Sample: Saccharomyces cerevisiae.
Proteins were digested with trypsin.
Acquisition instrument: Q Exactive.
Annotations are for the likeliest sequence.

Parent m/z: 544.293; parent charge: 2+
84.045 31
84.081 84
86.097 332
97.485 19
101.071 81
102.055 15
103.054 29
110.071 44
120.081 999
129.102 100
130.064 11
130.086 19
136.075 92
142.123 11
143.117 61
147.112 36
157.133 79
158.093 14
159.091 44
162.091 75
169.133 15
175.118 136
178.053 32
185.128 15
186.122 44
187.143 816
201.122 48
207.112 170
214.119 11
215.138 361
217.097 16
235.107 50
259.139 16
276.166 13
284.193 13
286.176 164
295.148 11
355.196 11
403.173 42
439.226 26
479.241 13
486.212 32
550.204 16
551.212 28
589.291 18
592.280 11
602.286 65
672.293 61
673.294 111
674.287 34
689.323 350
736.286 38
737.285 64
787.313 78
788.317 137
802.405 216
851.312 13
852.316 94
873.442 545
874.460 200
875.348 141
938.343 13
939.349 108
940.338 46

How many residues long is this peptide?
9 amino acid residues.

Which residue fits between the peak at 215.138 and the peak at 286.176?
The match is alanine (A): gap 71.038, residue mass 71.037.

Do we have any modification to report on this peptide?
The answer is no.

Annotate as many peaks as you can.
[(175.12, "y1 +R"), (276.17, "y2 +T"), (439.23, "y3 +Y"), (602.29, "y4 +Y"), (689.32, "y5 +S"), (802.41, "y6 +I"), (873.44, "y7 +A"), (215.14, "b2 +TL"), (286.18, "b3 +A"), (158.09, "y1-NH3"), (259.14, "y2-NH3"), (672.29, "y5-NH3"), (187.14, "a2"), (157.13, "int LA-CO"), (185.13, "int LA"), (201.12, "int IS"), (86.10, "imm L/I"), (136.08, "imm Y")]

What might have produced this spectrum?
#1 TLAISYYTR | confident, 99%

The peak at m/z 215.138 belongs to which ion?
The peak at m/z 215.138 is assigned to b2, which represents the first 2 residues (TL), charge 1+.

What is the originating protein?
ERAD-associated E3 ubiquitin-protein ligase component HRD3 (HRD3, Q05787), residues 581 to 589.